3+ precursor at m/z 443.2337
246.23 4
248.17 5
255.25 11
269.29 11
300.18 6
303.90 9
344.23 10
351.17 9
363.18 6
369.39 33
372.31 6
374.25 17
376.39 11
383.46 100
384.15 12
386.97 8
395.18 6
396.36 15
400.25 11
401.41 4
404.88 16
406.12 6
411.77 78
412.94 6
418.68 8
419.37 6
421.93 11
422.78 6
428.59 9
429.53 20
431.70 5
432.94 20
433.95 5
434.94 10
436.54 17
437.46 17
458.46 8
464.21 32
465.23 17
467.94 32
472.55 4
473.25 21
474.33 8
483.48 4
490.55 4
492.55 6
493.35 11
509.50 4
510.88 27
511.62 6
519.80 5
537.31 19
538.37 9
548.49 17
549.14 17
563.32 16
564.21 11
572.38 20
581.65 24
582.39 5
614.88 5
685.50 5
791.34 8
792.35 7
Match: (+229.16)-LGHC(+125.05)VTMGR
Chance of being right: 99%
Modified residues: a TMT 6/10/11-plex tag on the N-terminus and N-ethylmaleimide on C4
Molecular formula: C53[13C]4H95N16[15N]O15S2
Precursor error: +4.0 ppm
Explained intensity: 35%
Backbone bonds with an ion: 7 of 8
Source protein: Cytosolic acyl coenzyme A thioester hydrolase (Acot7, Q91V12)
Position in protein: 51-59
Labelled peaks: b3(2+) (269.29), y3 (363.18), a2 (372.31), b4-H2O(2+) (374.25), b4(2+) (383.46), y6(2+) (396.36), b2 (400.25), b2 M+1 (401.41), b5(2+) (432.94), y4 (464.21), b6(2+) (483.48), y8(2+) (493.35), b3 (537.31), b3 M+1 (538.37), b7(2+) (549.14), y5 (563.32), y6 (791.34)

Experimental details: Sample from Mus musculus. The protease here was trypsin. Acquisition details: instrument LTQ Orbitrap Velos, fragmentation CID. Fragments were measured at unit resolution, so match them within 0.5 m/z.